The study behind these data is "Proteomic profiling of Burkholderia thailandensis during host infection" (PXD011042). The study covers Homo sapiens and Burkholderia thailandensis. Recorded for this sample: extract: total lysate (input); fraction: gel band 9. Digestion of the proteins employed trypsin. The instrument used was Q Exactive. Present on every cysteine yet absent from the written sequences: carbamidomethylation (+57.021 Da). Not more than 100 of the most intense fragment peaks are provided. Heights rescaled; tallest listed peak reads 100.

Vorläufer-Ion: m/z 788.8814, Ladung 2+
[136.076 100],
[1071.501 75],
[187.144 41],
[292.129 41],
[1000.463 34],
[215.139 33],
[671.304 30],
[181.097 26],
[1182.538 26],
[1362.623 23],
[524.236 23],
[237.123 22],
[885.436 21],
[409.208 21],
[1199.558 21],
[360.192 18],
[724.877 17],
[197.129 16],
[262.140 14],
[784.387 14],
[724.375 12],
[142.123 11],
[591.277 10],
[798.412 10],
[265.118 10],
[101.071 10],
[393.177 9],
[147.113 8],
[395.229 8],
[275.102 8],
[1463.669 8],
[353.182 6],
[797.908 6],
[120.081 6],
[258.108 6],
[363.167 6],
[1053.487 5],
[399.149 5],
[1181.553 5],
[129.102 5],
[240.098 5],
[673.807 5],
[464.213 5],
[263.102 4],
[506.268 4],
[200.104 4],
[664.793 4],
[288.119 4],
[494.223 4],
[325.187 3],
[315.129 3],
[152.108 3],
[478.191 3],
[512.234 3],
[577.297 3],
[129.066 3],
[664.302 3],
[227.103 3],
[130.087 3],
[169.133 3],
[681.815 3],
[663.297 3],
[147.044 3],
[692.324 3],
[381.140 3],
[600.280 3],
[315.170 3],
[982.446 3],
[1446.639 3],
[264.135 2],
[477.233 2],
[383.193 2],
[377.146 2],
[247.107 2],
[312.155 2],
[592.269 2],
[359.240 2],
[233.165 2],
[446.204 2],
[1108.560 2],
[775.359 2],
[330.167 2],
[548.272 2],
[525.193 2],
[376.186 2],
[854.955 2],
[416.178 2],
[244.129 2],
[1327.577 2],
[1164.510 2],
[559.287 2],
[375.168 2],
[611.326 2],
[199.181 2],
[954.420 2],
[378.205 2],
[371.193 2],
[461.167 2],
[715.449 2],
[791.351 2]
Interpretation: ITYQADTLFDFDK (firm)
Mods: none
Chemical formula: C73H105N15O24
Precursor error: +1.6 ppm
Explained intensity: 78%
Backbone bonds with an ion: 12 of 12
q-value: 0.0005
Observed mass: 1575.748 Da
Peak labels: 101.07 -> imm. Q; 120.08 -> imm. F; 129.10 -> y1-H2O; 130.09 -> y1-NH3; 136.08 -> imm. Y; 147.11 -> y1; 187.14 -> a2; 197.13 -> b2-H2O; 200.10 -> internal QA; 215.14 -> b2; 237.12 -> internal TY-CO; 244.13 -> y2-H2O; 247.11 -> internal TY-H2O; 262.14 -> y2; 263.10 -> internal FD; 264.14 -> internal YQ-CO; 265.12 -> internal TY; 288.12 -> internal ADT; 292.13 -> internal YQ; 312.16 -> internal DTL-H2O; 315.13 -> internal QAD; 330.17 -> internal DTL; 360.19 -> b3-H2O; 363.17 -> internal YQA; 375.17 -> internal TYQ-H2O; 376.19 -> internal LFD; 378.21 -> b3; 393.18 -> internal TYQ; 409.21 -> y3; 416.18 -> internal QADT; 464.21 -> internal TYQA; 477.23 -> internal DTLF; 478.19 -> internal YQAD; 524.24 -> y4; 559.29 -> b5-H2O; 577.30 -> b5; 591.28 -> y10-H2O++; 600.28 -> y10++; 671.30 -> y5; 681.82 -> y11++; 692.32 -> b6; 775.36 -> b7-H2O; 784.39 -> y6; 885.44 -> y7; 982.45 -> y8-H2O; 1000.46 -> y8; 1053.49 -> y9-H2O; 1071.50 -> y9; 1181.55 -> y10-H2O; 1182.54 -> y10-NH3; 1199.56 -> y10; 1362.62 -> y11; 1446.64 -> y12-NH3; 1463.67 -> y12